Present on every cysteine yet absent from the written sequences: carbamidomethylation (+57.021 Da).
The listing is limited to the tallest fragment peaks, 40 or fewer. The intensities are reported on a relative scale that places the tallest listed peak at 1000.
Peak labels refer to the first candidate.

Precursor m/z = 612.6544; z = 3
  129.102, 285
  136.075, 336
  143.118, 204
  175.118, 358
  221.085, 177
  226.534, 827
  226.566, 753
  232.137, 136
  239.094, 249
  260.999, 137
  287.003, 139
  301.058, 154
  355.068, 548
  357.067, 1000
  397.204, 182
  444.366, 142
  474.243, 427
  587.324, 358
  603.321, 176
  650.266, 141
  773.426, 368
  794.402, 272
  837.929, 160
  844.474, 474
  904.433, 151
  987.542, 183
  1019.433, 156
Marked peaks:
844.474  y(8)+
474.243  y(4)+
773.426  y(7)+
175.118  y(1)+
587.324  y(5)+
397.204  b(7)++
904.433  b(8)-NH3+
Likeliest peptide: QHQALSQQAASVIGNQR - 90%
Molecular formula: C75H126N28O26 | Share of listed intensity explained: 27% | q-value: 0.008 | Observed mass: 1834.941 Da

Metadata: The sample: material: tomb wall material. Digest: trypsin. Spectra were recorded on Orbitrap Exploris 480 using HCD fragmentation.